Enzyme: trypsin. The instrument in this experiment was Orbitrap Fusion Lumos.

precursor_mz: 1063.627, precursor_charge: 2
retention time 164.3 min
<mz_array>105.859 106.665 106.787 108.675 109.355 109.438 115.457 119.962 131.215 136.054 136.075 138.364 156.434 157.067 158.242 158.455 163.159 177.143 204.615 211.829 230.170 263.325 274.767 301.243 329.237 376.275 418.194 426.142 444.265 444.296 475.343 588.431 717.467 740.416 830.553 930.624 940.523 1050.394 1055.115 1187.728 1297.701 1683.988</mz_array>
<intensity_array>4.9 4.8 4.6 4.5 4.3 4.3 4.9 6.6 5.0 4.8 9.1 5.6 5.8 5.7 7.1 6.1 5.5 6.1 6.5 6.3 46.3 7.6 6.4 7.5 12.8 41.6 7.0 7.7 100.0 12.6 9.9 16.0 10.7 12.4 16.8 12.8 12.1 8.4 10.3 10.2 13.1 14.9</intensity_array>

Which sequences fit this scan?
* [TMT6plex]-VDPAQTVQEVLELVK[TMT6plex] (0.99)

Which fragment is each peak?
  444.265 b2
  230.170 whole tag
  376.275 y1
  830.553 y5
  588.431 y3
  329.237 b1
  740.416 b5
  940.523 b7
  717.467 y4
  1055.115 p-NH3++
  475.343 y2
  301.243 a1

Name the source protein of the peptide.
Peptidase M20 dimerisation domain-containing protein (PM20D1, A0ABI7XTH0), residues 365 to 379.

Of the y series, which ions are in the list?
y1, y2, y3, y4 and y5.

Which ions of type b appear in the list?
b1, b2, b5 and b7.

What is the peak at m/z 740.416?
The signal at m/z 740.416 is annotated b5: the first 5 residues (VDPAQ), charge 1+.